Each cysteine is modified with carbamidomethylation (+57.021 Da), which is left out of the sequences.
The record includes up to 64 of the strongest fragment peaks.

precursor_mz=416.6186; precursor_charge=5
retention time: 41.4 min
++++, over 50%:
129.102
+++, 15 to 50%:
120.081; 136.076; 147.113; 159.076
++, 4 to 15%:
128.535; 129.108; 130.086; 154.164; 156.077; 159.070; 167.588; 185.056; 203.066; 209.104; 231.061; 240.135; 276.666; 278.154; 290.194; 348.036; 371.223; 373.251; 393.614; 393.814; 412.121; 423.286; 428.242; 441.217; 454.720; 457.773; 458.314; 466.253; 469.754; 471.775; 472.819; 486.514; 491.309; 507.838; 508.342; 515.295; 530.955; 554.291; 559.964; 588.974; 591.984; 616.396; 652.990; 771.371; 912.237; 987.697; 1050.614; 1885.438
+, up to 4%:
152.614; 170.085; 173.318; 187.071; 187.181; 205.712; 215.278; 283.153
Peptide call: DAKSSARILTQHSDKYMK, 0.99
Modifications: none
Calculated mass: 2078.0579 Da
Mass error: -0.6 ppm
Share of listed intensity explained: 49%
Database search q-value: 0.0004
Observed mass: 2078.057 Da
Order not shown by the fragments: A6-L9, T10-Q11, S13-K15
Fragment matches: y1-H2O 129.102 | y1-NH3 130.086 | immonium Y 136.076 | y1 147.113 | a2 159.076 | b2 187.071 | y2 278.154 | y17^5+ 393.614 | y17^5+ M+1 393.814 | y3 441.217 | y7^2+ 454.720 | b9^2+ 471.775 | y13^3+ 530.955 | y14^3+ 559.964 | y15^3+ 588.974 | y6 771.371

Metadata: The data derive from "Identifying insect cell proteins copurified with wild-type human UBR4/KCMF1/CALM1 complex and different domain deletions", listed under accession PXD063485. The sample was obtained from Trichoplusia ni. Conditions of this sample: strain: High Five cells; material: purified recombinant human UBR4/KCMF1/CALM1 complex with copurified insect proteins; extract: HisTrap affinity and size-exclusion purification. Proteins were proteolysed with Asp-N. Spectra from Orbitrap Exploris 480, fragmentation method HCD.